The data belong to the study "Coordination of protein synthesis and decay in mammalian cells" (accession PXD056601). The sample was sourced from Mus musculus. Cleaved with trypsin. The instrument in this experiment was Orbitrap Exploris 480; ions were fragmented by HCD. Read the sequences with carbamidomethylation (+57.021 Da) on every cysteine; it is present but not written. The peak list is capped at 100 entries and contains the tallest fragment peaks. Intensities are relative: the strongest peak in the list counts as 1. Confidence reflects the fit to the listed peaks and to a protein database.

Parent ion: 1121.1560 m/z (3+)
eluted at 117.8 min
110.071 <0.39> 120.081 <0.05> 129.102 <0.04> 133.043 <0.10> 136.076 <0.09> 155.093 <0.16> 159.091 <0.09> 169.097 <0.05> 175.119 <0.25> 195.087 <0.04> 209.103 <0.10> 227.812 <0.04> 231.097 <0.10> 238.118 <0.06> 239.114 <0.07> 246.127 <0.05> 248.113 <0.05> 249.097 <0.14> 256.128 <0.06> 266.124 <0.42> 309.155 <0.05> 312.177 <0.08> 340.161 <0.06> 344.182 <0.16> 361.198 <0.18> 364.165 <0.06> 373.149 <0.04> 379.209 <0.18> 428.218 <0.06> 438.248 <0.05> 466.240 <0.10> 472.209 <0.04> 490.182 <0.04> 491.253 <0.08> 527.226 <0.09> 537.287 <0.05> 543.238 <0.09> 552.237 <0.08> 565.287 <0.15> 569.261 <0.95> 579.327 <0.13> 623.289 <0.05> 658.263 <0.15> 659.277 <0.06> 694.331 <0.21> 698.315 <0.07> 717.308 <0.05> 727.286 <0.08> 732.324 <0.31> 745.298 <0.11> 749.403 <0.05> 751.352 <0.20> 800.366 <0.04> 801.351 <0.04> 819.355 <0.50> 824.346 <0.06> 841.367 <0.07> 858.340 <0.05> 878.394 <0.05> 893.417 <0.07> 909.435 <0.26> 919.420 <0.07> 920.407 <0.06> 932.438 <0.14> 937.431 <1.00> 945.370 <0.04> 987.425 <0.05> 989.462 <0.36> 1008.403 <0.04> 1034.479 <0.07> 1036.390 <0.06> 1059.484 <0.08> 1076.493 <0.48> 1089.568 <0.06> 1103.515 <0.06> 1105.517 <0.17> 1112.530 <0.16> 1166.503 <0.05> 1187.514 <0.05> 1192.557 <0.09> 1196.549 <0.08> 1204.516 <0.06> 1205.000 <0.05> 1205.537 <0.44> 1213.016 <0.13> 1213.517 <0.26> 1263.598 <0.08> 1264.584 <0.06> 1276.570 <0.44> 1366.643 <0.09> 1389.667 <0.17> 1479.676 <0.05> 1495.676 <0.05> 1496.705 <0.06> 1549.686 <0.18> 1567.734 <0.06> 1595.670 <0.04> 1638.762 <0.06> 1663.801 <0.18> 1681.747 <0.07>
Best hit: HQLWEGWPASATDDSMCLAESGLSYPCHR
Confidence in the match: 0.99
Modifications: only the fixed ones
Elemental formula: C144H209N41O47S3
Theoretical neutral mass: 3360.4387 Da
Error: +2.2 ppm
Intensity explained: 71%
Cleavages seen: 25 of 28
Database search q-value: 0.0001
Protein's organism: Mus musculus
Neutral mass: 3360.446 Da
Order not fixed by the main ion series: H1-Q2, T12-D13, D14-S15
Ion assignments: immonium H (110.071), immonium C(cam) (133.043), immonium Y (136.076), immonium W (159.091), int PA (169.097), y1 (175.119), int PAS-H2O (238.118), b2-H2O (248.113), b2-NH3 (249.097), int PAS (256.128), b2 (266.124), y2 (312.177), b3-H2O (361.198), int WEG (373.149), b3 (379.209), y3 (472.209), int PASATD (543.238), y4-NH3 (552.237), b4 (565.287), y4 (569.261), b11-H2O++ (623.289), b5 (694.331), y5 (732.324), b6 (751.352), y6-H2O (801.351), y6 (819.355), b15++ (841.367), a7 (909.435), b7-H2O (919.420), b7-NH3 (920.407), y7 (932.438), b7 (937.431), y8 (989.462), b8 (1034.479), y9 (1076.493), b9 (1105.517), y10-H2O (1187.514), b10 (1192.557), y10 (1205.537), y22++ (1213.016), y22++ isotope (1213.517), b11 (1263.598), y11 (1276.570), y12 (1389.667), b13 (1479.676), y13 (1549.686)